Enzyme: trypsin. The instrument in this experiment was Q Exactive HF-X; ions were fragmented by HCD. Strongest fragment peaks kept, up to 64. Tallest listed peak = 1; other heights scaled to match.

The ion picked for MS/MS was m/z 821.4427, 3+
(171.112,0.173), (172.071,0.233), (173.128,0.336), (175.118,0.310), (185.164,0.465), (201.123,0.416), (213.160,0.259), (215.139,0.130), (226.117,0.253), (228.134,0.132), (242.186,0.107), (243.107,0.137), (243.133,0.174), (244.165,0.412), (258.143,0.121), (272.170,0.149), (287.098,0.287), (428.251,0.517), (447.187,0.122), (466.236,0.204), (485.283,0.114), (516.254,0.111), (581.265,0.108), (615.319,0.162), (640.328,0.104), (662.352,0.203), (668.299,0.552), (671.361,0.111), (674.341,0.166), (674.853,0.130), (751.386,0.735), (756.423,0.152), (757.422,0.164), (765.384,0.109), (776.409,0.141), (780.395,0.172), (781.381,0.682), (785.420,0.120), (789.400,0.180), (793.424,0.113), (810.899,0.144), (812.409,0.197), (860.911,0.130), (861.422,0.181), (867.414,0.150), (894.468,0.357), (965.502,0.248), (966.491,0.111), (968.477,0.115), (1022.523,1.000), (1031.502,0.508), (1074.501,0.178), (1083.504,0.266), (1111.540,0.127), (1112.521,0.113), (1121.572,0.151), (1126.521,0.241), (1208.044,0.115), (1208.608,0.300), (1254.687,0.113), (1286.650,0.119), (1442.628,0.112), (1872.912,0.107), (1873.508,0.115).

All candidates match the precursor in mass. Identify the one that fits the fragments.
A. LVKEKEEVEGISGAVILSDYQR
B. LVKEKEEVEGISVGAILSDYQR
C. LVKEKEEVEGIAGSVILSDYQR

The answer is B. Matched b and y fragment ions: 10 for A, 12 for B and 9 for C.

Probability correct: 99%
Fragment assignments: 175.118: y1 | 185.164: a2 | 213.160: b2 | 228.134: int(VGA) | 258.143: int(GIS) | 466.236: y3 | 581.265: y4 | 662.352: b12-H2O^2+ | 668.299: y5 | 671.361: b12^2+ | 776.409: b15-NH3^2+ | 781.381: y6 | 894.468: y7 | 965.502: y8 | 1022.523: y9 | 1208.608: y11 | 1254.687: b11
Apparently also in the isolation window: TVMDIDTSGTFNVSR (2+, m/z 821.89): 201.123: b2 | 447.187: b4 | 780.395: y7 | 968.477: y9 | 1083.504: y10